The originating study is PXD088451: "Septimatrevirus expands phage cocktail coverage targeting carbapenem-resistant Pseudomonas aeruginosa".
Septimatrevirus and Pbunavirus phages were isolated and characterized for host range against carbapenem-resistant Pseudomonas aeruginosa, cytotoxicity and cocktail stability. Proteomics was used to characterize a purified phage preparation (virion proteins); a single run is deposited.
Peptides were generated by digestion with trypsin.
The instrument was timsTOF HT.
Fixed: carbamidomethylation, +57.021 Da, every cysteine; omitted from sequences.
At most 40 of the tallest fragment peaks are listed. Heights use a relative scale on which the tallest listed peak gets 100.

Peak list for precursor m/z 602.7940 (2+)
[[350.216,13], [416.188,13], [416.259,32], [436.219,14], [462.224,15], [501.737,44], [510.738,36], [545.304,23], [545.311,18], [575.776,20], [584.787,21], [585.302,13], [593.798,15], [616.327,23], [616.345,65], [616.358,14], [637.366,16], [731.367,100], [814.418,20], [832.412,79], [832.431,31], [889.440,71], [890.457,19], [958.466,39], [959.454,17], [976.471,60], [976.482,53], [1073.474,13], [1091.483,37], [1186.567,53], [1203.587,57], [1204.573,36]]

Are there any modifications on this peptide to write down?
No, nothing to report.

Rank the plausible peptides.
LDSGTDAEQLR
Reliability: 99%

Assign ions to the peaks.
{"y3 +QLR": 416.259, "y4 +E": 545.304, "y5 +A": 616.345, "y6 +D": 731.367, "y7 +T": 832.412, "y8 +G": 889.440, "y9 +S": 976.471, "y10 +D": 1091.483, "y7-H2O": 814.418, "y8-H2O 2+": 436.219, "y9-H2O": 958.466, "y9-NH3": 959.454, "y10-H2O": 1073.474, "parent-H2O 2+": 593.798, "parent": 1204.573}

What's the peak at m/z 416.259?
Ion: y3. m/z: 416.259. Corresponds to the last 3 residues (QLR), charge 1+.

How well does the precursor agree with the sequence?
Theoretical m/z = 602.7938, thus error = +0.3 ppm.

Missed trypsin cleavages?
It has none.